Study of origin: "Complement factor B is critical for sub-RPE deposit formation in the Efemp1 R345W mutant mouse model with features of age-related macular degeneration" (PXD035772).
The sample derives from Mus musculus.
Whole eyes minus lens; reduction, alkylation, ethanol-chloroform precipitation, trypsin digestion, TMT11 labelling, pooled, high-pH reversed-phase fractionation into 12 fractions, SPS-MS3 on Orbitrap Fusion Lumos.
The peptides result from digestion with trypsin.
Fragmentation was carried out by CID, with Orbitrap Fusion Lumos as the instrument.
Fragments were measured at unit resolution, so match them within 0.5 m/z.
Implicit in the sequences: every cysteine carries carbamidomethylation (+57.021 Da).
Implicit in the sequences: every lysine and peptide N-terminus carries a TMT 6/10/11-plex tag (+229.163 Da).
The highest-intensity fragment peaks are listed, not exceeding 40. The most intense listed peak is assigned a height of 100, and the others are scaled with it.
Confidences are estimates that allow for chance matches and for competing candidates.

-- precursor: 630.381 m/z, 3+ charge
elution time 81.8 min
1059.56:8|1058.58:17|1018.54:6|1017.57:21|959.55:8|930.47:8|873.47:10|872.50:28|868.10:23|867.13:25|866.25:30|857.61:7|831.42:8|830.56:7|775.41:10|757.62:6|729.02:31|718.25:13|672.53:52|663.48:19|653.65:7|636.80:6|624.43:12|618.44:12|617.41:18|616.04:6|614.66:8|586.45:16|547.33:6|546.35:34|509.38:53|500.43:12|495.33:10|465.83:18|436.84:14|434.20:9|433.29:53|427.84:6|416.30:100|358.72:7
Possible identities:
* KEDVSPGTAIGK (near certain)
Chemical formula: C75[13C]12H148N17[15N]3O25 | Share of listed intensity explained: 78% | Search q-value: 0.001 | Observed mass: 1888.121 Da | Order not fixed by the main ion series: K1-E2
Annotated peaks:
1059.56:8 [y9 iso1]|1058.58:17 [y9]|1018.54:6 [b5 iso1]|1017.57:21 [b5]|959.55:8 [y8]|930.47:8 [b4]|873.47:10 [y7 iso1]|872.50:28 [y7]|868.10:23 [unknown]|867.13:25 [unknown]|866.25:30 [unknown]|857.61:7 [unknown]|831.42:8 [b3]|830.56:7 [unknown]|775.41:10 [y6]|757.62:6 [b11++]|729.02:31 [b10++]|718.25:13 [unknown]|672.53:52 [b9++]|663.48:19 [b9-H2O++]|653.65:7 [unknown]|636.80:6 [b8++]|624.43:12 [p-H2O+++]|618.44:12 [unknown]|617.41:18 [y4]|616.04:6 [unknown]|614.66:8 [unknown]|586.45:16 [b7++]|547.33:6 [y3 iso1]|546.35:34 [y3]|509.38:53 [b5++]|500.43:12 [unknown]|495.33:10 [unknown]|465.83:18 [b4++]|436.84:14 [y7++]|434.20:9 [y2 iso1]|433.29:53 [y2]|427.84:6 [y7-H2O++]|416.30:100 [b3++]|358.72:7 [b2++]